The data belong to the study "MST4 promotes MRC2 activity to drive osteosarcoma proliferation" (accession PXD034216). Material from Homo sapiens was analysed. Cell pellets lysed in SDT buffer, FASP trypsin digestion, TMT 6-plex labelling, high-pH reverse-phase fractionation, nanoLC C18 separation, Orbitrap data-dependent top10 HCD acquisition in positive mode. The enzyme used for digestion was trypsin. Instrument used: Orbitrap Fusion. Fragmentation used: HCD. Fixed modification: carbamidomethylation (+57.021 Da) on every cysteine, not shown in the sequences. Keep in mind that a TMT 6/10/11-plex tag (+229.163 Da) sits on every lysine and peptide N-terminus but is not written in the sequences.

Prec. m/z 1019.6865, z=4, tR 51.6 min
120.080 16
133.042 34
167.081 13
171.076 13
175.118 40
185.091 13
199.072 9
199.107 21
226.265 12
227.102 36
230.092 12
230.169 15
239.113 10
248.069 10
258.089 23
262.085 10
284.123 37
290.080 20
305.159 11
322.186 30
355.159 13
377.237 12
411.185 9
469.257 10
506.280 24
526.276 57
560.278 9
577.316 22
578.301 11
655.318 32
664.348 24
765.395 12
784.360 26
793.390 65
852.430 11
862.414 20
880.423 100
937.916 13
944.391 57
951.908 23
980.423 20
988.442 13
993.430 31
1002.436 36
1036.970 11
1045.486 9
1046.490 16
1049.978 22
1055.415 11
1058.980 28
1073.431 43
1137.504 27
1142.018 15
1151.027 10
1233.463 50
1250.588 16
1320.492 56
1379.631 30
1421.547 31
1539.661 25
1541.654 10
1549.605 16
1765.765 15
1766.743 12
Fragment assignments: 120.080 imm F | 133.042 imm C(cam) | 167.081 int. SP-H2O | 175.118 y1+ | 185.091 int. SP | 199.107 int. PE-CO | 227.102 int. PE | 230.169 cleaved tag | 239.113 int. HT | 248.069 int. SC | 258.089 int. PC | 262.085 int. EC-CO | 284.123 int. PEG | 290.080 int. EC | 305.159 y2-NH3+ | 322.186 y2+ | 355.159 int. PEGA | 377.237 b1+ | 411.185 int. PSPE | 469.257 y3+ | 506.280 b2+ | 526.276 y4+ | 577.316 b3+ | 655.318 y5+ | 664.348 b4+ | 765.395 a5+ | 784.360 y6+ | 793.390 b5+ | 852.430 a6+ | 862.414 b6-H2O+ | 880.423 b6+ | 944.391 y7+ | 951.908 b14++ | 993.430 b15-H2O++ | 1002.436 b15++ | 1049.978 b16-H2O++ | 1055.415 y8-H2O+ | 1058.980 b16++ | 1073.431 y8+ | 1137.504 b8+ | 1142.018 b18-H2O++ | 1151.027 b18++ | 1233.463 y9+ | 1250.588 b9+ | 1320.492 y10+ | 1379.631 b10+ | 1421.547 y11+ | 1539.661 b11+ | 1549.605 y13+ | 1765.765 b13+
Proposed peptide: FEASESPCLECPEHTLPSPEGATSCECEEGFFR
Match probability: 0.99
Modified residues: only the fixed ones | Monoisotopic mass: 4074.7219 Da | Mass error: -1.2 ppm | Cleavages seen: 27 of 32 | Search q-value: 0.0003 | Protein: Ephrin type-A receptor 2 (EPHA2, P29317) | Protein's organism: Homo sapiens | Observed mass: 4074.717 Da